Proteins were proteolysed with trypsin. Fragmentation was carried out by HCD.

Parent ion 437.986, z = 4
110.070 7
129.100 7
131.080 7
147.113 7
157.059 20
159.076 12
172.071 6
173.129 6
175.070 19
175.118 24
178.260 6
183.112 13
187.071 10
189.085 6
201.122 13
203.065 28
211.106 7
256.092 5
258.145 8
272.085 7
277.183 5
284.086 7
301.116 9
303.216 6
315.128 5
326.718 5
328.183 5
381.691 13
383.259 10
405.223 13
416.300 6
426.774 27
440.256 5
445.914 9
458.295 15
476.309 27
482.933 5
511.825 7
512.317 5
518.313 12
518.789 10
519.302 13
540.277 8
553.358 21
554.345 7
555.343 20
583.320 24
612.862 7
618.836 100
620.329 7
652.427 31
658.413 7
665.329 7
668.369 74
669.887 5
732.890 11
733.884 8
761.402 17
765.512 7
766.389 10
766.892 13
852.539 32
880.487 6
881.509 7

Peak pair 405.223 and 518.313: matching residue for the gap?
Measured gap 113.090 versus residue mass 113.084: a match to leucine or isoleucine (L/I).

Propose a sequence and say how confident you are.
LNGEVAERPQHLVMR
Assignment confidence: 99%
Lower-ranked matches: n/a

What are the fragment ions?
110.070  imm H
175.118  y1
211.106  b2-17
301.116  internal NGE
328.183  y5(2+)
405.223  y3
445.914  y11(3+)
518.313  y4
518.789  y8(2+)
583.320  y9(2+)
618.836  y10(2+)
668.369  y11(2+)
732.890  y12(2+)
761.402  y13(2+)
766.389  y6-17
880.487  y7
Probable co-eluting peptide: SDSAVSIVHLKR (3+, m/z 437.92): b2 203.065, y2 303.216, y3 416.300, y4 553.358, y5 652.427, y6 765.512, y7 852.539